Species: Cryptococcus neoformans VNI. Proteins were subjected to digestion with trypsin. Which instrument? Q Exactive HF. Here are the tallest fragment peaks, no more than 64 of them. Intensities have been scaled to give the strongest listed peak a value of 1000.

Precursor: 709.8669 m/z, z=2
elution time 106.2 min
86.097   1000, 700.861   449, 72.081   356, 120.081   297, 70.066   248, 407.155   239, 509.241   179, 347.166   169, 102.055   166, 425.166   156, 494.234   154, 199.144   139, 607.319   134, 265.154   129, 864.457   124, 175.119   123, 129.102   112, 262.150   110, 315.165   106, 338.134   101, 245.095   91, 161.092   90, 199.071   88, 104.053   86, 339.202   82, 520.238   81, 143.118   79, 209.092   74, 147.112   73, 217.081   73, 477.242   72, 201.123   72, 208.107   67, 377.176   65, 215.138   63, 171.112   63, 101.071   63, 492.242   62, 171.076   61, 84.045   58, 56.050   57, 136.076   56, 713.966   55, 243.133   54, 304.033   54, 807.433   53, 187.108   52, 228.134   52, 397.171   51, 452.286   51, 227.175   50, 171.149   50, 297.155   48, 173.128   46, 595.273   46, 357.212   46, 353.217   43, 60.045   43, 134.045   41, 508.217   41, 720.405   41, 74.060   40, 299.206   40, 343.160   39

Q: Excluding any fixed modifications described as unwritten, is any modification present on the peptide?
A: None to report.

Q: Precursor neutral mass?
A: The expression (m/z − 1.00728) × 2 evaluates to 1417.719 Da.

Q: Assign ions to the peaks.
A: 175.119 -> y1 +R; 347.166 -> y3 +GD; 494.234 -> y4 +F; 607.319 -> y5 +L; 720.405 -> y6 +I; 807.433 -> y7 +S; 864.457 -> y8 +G; 208.107 -> b2-H2O; 209.092 -> b2-NH3; 338.134 -> b3-NH3; 425.166 -> b4-NH3; 595.273 -> b6-NH3; 101.071 -> a1; 700.861 -> parent-H2O++; 143.118 -> LG-CO internal; 171.112 -> LG internal; 173.128 -> SL-CO internal; 199.071 -> ES-H2O internal; 201.123 -> SL internal; 217.081 -> ES internal; 227.175 -> IL internal; 60.045 -> imm(S); 70.066 -> imm(P); 84.045 -> imm(E-H2O); 86.097 -> imm(L/I); 102.055 -> imm(E); 120.081 -> imm(F)

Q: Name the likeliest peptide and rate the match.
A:
- QPESLGSILFGDR | confident, 99%

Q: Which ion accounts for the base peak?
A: m/z 86.097 = imm(L/I); the immonium ion of leucine or isoleucine.